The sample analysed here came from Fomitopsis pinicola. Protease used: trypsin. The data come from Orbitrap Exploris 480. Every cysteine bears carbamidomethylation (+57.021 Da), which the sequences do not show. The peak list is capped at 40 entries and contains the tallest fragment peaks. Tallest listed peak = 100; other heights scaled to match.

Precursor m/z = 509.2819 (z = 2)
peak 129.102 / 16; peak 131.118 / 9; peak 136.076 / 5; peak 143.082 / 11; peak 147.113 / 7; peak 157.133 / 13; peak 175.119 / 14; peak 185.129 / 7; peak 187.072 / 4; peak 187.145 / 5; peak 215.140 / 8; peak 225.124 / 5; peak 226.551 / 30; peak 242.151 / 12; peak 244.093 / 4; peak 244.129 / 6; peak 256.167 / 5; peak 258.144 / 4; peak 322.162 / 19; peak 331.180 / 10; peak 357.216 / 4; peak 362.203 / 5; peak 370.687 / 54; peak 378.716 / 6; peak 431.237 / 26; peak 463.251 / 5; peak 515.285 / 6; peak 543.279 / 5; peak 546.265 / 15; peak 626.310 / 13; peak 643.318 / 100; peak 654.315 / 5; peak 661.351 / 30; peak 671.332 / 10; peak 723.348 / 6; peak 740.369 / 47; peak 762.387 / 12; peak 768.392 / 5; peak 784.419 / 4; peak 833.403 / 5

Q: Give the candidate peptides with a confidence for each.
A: {"AALTPTTSQK": "99%"}

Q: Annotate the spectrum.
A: 661.351 is y6, 129.102 is y1-H2O, 143.082 is b2, 331.180 is y6++, 147.113 is y1, 463.251 is y4, 256.167 is b3, 362.203 is y3, 357.216 is b4, 258.144 is y2-NH3

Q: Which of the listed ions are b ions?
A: b2, b3 and b4.

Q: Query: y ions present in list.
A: y1, y3, y4 and y6.

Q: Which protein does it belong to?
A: Saccharopine dehydrogenase [NAD(+), L-lysine-forming] (FOMPIDRAFT_1021910, S8G1M1, Fomitopsis schrenkii), residues 19 to 28.

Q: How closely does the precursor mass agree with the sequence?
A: The mass error is -1.0 ppm, as the calculated m/z is 509.2824.